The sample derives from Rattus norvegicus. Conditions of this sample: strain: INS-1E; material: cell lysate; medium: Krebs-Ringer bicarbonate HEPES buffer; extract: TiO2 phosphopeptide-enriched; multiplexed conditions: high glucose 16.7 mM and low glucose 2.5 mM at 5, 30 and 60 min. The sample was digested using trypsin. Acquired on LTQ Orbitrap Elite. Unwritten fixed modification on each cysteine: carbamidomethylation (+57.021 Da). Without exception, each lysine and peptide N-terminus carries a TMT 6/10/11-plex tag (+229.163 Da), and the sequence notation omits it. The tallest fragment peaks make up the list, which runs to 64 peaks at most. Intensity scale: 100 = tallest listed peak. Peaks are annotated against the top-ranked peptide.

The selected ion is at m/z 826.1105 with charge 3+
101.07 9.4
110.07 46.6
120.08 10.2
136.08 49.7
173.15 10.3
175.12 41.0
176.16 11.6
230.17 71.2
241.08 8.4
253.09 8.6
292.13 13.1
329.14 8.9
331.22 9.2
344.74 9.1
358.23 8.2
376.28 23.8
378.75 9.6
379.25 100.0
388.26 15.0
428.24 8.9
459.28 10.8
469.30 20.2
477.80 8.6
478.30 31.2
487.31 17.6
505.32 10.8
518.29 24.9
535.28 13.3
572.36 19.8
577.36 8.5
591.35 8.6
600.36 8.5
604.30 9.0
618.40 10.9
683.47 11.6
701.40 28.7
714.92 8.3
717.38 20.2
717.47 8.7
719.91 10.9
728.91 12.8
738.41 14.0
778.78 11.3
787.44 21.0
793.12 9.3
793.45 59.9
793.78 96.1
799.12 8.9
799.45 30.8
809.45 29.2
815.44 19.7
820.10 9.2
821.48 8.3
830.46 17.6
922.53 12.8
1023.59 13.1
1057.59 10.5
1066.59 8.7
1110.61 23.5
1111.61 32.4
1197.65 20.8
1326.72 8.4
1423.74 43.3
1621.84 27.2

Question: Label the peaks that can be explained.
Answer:
ion	m/z
y1+	175.12
y6+	738.41
y7+	809.45
y8+	922.53
y9+	1023.59
y10+	1110.61
y11+	1197.65
y13+	1423.74
y15+	1621.84
b1+	331.22
b2++	344.74
b3++	428.24
b3-H3PO4++	379.25
b5-H3PO4++	478.30
b5-H2O++	518.29
b7-H3PO4++	591.35
b10-H3PO4++	728.91
parent-H3PO4+++	793.45
parent-H2O+++	820.10
imm. Y	136.08
intact tag	230.17
parent-H3PO4+++ isotope	793.78
y10+ isotope	1111.61

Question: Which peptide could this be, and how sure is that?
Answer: TKS[Phospho]PTPESSTIASYVTLR, 98%